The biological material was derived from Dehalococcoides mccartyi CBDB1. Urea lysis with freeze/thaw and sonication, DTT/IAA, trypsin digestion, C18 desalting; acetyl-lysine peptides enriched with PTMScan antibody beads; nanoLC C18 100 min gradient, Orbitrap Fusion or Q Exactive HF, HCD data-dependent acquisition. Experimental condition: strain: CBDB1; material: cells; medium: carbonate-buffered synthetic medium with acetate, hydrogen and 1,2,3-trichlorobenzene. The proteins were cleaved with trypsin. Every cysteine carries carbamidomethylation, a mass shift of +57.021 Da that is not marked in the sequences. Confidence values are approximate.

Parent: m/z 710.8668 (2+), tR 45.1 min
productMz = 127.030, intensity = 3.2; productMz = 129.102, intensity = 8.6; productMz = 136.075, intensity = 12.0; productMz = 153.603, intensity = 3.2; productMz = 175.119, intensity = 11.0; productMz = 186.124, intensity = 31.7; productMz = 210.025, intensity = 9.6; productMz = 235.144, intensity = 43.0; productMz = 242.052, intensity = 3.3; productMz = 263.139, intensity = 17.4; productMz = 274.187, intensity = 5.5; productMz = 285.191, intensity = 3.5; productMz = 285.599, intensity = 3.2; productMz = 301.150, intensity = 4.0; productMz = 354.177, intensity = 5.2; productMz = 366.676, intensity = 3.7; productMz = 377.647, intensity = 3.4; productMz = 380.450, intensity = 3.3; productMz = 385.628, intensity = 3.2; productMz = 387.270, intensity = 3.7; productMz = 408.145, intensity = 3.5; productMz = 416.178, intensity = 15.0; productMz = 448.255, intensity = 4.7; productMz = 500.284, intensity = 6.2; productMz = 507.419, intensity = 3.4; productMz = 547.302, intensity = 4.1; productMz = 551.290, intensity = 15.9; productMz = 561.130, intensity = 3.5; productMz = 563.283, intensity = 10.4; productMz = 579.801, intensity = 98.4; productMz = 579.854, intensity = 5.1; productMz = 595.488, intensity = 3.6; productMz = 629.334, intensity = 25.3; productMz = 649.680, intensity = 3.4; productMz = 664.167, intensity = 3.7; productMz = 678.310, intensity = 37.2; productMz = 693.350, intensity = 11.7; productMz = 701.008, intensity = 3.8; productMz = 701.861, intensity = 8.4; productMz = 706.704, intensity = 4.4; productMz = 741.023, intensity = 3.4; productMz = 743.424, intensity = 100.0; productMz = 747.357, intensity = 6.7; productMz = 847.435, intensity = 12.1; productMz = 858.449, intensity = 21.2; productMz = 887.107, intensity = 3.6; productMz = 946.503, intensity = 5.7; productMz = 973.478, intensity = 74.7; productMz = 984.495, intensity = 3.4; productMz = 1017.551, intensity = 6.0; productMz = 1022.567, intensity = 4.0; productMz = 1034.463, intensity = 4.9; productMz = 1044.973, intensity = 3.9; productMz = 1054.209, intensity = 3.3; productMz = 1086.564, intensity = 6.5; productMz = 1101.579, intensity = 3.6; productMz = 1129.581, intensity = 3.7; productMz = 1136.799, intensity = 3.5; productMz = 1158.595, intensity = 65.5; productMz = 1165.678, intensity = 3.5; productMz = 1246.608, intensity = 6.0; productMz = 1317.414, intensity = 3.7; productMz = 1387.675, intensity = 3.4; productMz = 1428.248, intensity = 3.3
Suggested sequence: YVGKDDPVCIVR
Probability correct: 99%
Chemical formula: C62H101N17O19S
Monoisotopic mass: 1419.7180 Da
Precursor error: +0.7 ppm
Share of listed intensity explained: 78%
Bonds covered: 10 of 11
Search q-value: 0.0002
Fragment ions:
743.42	y6
579.80	y10 2+
973.48	y8
1158.60	y10
235.14	a2
678.31	b6
186.12	internal-GK
629.33	y11 2+
858.45	y7
263.14	b2
551.29	y9 2+
416.18	internal-GKDD
136.08	imm Y
175.12	y1
563.28	b5
701.86	parent-H2O 2+
1246.61	b11
274.19	y2
1034.46	b9
448.26	b4
547.30	y4
301.15	internal-GKD
387.27	y3
1101.58	y9
285.19	internal-VGK